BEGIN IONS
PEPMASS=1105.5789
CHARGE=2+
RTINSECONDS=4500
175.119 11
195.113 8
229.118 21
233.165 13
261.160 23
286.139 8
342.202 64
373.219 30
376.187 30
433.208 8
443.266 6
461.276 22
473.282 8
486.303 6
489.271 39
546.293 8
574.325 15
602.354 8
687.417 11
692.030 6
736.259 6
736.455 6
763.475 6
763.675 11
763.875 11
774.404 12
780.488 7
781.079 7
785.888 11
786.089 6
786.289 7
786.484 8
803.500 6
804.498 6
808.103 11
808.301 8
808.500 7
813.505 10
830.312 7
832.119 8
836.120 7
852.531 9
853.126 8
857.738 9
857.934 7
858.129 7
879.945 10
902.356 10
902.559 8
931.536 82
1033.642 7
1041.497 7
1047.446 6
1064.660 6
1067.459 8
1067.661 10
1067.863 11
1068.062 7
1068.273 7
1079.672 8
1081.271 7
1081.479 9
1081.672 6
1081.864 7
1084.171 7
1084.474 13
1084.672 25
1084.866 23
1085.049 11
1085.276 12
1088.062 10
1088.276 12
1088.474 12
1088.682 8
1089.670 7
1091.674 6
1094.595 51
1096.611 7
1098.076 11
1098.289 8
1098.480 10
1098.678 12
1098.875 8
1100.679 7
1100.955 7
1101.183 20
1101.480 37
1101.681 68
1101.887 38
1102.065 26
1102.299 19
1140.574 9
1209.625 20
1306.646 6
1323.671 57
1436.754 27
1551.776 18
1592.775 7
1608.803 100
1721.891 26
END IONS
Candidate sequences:
1. IDLFIGDINDYPFLTNALR, probability 0.99
PTMs: none; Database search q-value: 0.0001; Protein: Sulfolipid biosynthesis protein SqdB (sqdB, P73128); Species: Synechocystis sp.; Observed mass: 2209.143 Da; Residues the ladder does not order: I1-D2, P12-F13, N16-L18
Interpreted peaks:
1608.80 → y14
931.54 → y8
342.20 → b3
1323.67 → y11
1094.60 → y9
489.27 → b4
376.19 → internal DLF
1436.75 → y12
1721.89 → y15
461.28 → a4
229.12 → b2
1209.63 → y10
1551.78 → y13
574.33 → y5
774.40 → b7
175.12 → y1
687.42 → y6
433.21 → internal FIGD
286.14 → internal IGD
473.28 → y4
602.35 → b5
1306.65 → y11-17

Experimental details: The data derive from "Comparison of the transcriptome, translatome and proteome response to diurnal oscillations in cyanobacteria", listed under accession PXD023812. The sample was taken from Synechocystis sp. PCC 6803 substr. GT-I. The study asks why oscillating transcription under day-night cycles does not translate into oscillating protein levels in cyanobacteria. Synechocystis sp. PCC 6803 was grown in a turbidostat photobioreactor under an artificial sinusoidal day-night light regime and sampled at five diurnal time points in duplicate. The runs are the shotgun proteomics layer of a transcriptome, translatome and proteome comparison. Protease for the digest: trypsin. Mass spectrometer: Q Exactive HF. Fragmentation method: HCD.